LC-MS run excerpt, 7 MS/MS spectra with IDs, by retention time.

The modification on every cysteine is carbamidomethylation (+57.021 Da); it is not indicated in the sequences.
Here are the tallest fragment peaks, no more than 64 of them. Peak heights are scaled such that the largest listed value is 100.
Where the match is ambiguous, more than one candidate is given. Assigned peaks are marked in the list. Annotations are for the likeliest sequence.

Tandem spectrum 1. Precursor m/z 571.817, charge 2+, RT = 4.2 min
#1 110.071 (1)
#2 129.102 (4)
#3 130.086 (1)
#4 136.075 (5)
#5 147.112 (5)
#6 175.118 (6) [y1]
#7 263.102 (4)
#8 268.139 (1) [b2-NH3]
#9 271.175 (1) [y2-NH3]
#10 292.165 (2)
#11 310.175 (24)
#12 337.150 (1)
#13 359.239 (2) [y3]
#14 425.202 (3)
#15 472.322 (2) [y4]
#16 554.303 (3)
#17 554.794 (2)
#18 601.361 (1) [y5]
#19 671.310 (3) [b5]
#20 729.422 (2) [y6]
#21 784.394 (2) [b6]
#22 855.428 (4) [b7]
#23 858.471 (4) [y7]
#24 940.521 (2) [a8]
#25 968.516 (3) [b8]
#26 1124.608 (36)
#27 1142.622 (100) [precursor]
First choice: QREQEIALR
Probability: 90%
Bonds covered: 7 of 8
Stretches of unproven order: Q1-R2

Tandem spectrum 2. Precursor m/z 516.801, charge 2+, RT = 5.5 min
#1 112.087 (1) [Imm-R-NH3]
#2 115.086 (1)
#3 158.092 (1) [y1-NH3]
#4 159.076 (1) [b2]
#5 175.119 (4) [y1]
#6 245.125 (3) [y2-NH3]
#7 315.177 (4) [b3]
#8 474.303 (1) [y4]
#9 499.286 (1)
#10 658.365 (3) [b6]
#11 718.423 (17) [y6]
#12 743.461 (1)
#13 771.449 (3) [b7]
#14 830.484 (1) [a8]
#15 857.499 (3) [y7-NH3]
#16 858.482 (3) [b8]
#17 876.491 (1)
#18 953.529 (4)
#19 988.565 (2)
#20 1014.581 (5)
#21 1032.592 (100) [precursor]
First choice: GTRPFVISR
Probability: 99%
Bonds covered: 6 of 8
Stretches of unproven order: G1-T2, P4-F5

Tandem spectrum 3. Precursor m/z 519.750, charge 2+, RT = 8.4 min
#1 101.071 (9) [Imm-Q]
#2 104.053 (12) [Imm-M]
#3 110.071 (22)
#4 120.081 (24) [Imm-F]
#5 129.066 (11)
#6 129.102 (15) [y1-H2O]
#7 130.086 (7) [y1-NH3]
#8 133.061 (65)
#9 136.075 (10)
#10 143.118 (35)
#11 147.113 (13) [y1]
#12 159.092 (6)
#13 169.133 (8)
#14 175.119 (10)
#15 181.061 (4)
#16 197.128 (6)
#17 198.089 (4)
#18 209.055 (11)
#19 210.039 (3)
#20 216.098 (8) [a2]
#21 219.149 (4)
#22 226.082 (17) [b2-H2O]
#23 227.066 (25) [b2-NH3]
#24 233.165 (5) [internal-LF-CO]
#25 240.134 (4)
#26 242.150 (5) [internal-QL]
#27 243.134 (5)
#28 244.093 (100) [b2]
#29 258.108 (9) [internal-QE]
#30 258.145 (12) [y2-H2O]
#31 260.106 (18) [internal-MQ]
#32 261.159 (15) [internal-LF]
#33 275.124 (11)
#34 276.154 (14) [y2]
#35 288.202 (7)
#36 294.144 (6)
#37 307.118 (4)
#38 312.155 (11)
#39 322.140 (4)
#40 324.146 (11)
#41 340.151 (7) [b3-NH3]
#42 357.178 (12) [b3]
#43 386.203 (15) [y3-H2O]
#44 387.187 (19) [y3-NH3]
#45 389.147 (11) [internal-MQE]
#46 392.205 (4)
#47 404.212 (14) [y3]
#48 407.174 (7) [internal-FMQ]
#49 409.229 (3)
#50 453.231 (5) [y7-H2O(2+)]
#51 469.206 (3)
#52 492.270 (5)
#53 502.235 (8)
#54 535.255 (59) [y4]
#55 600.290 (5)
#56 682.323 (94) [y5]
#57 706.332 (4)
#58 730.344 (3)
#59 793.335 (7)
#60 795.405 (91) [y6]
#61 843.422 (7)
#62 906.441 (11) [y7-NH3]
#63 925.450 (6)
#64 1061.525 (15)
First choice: DQLFMQEK
Probability: 99%
Bonds covered: 6 of 7
Stretches of unproven order: D1-Q2

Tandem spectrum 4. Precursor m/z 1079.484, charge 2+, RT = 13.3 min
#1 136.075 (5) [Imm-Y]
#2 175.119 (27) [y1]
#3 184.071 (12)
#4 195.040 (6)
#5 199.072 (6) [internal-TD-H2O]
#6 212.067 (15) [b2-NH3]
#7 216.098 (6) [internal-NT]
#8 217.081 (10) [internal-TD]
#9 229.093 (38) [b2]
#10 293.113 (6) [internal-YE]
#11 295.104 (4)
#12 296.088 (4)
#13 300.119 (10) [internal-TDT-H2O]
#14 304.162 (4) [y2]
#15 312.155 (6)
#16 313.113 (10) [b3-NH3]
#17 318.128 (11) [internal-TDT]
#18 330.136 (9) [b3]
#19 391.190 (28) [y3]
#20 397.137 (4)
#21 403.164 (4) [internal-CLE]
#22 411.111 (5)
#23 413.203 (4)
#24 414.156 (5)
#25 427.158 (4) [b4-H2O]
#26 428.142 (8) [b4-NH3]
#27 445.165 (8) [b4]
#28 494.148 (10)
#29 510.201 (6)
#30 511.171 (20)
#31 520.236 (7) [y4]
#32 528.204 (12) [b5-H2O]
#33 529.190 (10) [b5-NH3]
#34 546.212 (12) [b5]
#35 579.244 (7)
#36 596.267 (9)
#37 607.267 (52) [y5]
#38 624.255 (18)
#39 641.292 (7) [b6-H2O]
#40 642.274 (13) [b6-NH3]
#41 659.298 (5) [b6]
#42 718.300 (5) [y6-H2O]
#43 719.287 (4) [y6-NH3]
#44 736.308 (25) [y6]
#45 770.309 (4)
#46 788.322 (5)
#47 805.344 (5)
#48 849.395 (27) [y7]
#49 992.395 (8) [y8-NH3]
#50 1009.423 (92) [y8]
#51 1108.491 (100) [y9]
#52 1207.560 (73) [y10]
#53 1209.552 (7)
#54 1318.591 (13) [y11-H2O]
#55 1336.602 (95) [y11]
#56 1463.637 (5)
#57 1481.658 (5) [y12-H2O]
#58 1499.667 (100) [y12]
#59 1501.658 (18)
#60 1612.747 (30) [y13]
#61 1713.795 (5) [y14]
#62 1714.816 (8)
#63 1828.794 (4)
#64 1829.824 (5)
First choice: NNTDTLYEVVCLESESER
Probability: 99%
Bonds covered: 16 of 17
Stretches of unproven order: none

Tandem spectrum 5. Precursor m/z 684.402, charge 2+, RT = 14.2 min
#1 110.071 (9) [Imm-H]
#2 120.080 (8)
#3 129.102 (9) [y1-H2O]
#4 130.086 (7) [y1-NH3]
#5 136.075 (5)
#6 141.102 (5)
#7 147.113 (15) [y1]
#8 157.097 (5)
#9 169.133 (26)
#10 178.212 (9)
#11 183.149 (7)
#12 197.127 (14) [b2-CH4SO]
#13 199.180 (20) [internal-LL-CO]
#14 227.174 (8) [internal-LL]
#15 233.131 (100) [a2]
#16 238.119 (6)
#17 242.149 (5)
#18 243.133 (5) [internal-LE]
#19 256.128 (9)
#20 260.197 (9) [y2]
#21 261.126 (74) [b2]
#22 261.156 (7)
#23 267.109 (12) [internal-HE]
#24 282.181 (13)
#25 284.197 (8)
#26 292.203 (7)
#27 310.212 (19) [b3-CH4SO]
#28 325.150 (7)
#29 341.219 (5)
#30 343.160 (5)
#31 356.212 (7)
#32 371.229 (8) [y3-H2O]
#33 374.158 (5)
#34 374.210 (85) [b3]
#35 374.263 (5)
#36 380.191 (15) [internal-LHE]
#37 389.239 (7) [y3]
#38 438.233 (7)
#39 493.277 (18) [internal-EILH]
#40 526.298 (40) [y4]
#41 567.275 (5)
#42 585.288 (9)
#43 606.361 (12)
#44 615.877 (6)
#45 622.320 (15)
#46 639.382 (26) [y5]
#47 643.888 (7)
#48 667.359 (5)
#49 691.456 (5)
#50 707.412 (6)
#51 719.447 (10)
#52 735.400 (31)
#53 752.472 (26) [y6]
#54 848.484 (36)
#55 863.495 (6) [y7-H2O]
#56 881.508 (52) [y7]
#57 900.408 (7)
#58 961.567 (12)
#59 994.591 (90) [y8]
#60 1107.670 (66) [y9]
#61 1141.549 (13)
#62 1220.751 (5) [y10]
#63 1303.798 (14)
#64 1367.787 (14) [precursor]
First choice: M(+15.99)LLLEILHEIK
Probability: 99%
Bonds covered: 10 of 10
Stretches of unproven order: none

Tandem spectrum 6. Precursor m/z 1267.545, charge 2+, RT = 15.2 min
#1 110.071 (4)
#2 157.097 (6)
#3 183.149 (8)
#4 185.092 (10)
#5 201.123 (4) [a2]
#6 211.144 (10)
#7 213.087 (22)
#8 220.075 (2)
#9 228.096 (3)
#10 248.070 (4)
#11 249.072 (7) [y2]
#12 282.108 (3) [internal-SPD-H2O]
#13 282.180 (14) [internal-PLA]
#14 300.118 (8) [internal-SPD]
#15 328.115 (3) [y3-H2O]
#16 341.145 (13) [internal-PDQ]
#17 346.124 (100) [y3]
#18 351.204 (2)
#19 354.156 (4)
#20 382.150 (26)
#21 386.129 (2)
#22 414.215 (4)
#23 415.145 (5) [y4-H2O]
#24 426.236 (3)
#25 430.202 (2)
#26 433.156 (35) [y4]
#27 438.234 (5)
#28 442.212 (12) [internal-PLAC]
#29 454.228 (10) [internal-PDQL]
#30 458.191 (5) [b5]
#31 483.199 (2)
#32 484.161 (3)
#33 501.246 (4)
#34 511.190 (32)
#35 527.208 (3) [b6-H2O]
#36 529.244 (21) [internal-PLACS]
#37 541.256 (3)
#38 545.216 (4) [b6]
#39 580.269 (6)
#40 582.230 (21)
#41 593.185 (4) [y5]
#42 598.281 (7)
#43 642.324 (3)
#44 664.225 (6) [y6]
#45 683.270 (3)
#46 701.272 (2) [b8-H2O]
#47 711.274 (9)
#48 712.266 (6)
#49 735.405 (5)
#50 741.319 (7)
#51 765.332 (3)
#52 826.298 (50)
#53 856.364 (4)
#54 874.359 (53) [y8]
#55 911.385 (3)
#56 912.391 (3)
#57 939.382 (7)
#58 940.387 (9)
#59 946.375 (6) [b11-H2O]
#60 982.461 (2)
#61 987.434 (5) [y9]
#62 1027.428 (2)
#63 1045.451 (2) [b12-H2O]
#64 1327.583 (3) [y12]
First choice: DLGDGSSSTGSVGSPDQLPLACSPDD
Probability: 90%
Bonds covered: 10 of 25
Stretches of unproven order: D1-G5, S7-S14, P15-Q17, P19-L20

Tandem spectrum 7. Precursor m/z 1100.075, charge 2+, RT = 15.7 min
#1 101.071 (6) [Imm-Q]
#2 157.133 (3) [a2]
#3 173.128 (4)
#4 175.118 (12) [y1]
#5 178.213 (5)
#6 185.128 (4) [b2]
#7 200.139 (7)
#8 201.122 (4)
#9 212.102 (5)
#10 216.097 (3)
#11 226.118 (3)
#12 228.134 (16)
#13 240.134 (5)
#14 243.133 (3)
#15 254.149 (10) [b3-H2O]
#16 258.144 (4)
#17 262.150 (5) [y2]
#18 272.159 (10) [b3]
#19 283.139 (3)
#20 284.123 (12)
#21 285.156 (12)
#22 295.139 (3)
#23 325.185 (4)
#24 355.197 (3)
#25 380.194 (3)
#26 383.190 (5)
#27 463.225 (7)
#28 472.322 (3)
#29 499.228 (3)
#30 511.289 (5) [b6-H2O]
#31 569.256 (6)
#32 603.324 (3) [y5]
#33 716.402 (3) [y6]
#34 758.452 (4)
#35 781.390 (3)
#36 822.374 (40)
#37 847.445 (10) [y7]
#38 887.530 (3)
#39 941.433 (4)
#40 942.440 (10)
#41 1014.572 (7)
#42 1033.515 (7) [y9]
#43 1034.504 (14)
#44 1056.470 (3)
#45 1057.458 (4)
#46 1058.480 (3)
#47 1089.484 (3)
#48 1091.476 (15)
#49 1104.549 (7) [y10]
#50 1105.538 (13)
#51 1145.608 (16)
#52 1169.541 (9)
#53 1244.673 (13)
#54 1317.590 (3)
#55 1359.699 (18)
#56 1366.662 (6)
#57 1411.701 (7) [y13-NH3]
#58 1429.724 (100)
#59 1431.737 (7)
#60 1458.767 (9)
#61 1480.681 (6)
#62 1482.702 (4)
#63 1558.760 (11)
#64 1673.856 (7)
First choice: ALSLGSLEPNLAGEMINQVSR
Probability: 90%
Bonds covered: 9 of 20
Stretches of unproven order: A1-L2, L4-L11, G13-E14, N17-V19

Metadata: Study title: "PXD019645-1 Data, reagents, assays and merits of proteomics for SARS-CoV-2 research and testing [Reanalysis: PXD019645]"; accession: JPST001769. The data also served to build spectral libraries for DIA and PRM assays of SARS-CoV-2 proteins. Proteins were digested with trypsin. MS/MS acquired on Orbitrap Fusion Lumos.